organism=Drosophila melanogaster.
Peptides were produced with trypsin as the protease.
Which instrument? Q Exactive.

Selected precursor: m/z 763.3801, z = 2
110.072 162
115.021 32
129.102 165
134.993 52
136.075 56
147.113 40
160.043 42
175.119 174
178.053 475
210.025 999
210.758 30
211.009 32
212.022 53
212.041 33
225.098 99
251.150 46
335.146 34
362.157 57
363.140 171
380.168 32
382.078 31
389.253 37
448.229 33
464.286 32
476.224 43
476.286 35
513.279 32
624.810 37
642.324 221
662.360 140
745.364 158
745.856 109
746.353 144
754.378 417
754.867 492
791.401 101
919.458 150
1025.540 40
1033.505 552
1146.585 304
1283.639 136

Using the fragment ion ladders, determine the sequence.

The precursor m/z of 763.3801 at charge 2+ translates to a neutral mass of 1524.746 Da.

y ions read from the C-terminal end; the starting point is water plus a proton (19.018):
y1 175.119: +156.101 = R
y3 389.253: +214.134 = possibly L/I + T
y4 476.286: +87.033 = S
y5 662.360: +186.074 = W
y6 791.401: +129.041 = E
y7 919.458: +128.057 = Q
y8 1033.505: +114.047 = N
y9 1146.585: +113.080 = L/I
y10 1283.639: +137.054 = H
Intact peptide (MH+) less the final y ion: 242.11 = possibly E + L/I, or N + Q

These singly charged ions give only part of the sequence: (242.11 Da)HLNQEWS(214.134 Da)R. L stands for leucine or isoleucine, which have the same mass.

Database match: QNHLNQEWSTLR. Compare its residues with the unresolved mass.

- QN: calculated 242.102, observed 242.11
- TL: calculated 214.132, observed 214.134
Its calculated mass is 1524.743 Da, and the precursor gives 1524.746.

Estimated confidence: almost certain, 99%
Labelled peaks: 1033.505 (y8); 754.867 (parent-NH3(2+)); 754.378 (parent-H2O(2+)); 1146.585 (y9); 642.324 (y10(2+)); 175.119 (y1); 363.140 (b3-NH3); 110.072 (imm H); 919.458 (y7); 662.360 (y5); 1283.639 (y10); 791.401 (y6); 225.098 (b2-H2O); 362.157 (b3-H2O); 251.150 (HL internal); 476.224 (b4-NH3); 389.253 (y3); 476.286 (y4); 380.168 (b3)